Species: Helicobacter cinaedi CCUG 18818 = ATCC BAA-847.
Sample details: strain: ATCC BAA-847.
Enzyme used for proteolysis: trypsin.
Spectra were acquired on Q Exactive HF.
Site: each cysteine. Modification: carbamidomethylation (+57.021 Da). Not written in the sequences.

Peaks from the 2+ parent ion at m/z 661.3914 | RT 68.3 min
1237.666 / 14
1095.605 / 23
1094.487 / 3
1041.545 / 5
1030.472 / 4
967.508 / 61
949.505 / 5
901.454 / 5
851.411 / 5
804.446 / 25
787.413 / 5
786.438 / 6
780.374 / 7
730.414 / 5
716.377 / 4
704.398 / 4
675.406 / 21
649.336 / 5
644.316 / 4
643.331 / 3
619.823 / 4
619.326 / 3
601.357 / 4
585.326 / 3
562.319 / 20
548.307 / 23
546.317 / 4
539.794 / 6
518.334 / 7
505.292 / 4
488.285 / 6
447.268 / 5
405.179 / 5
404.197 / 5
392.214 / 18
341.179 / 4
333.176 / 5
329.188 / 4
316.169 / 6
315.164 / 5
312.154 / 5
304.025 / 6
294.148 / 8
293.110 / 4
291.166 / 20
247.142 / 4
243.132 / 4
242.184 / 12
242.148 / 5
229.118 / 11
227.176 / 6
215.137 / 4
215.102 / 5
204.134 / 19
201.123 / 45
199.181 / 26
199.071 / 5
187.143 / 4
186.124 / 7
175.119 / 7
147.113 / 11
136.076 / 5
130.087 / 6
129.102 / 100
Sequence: ILKYELGLTSGK - very strong
Theoretical neutral mass: 1320.7653 Da
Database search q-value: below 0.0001
Order not shown by the fragments: G7-L8
Annotated peaks: 129.102 y1-18, 130.087 y1-17, 136.076 Y immonium, 147.113 y1, 186.124 y2-18, 187.143 int. LT-28, 199.181 a2, 204.134 y2, 215.137 int. LT, 227.176 b2, 242.184 int. LK, 243.132 int. EL, 291.166 y3, 392.214 y4, 518.334 b4, 539.794 y10-17^2, 548.307 y10^2, 562.319 y6, 675.406 y7, 786.438 y8-18, 787.413 y8-17, 804.446 y8, 949.505 y9-18, 967.508 y9, 1095.605 y10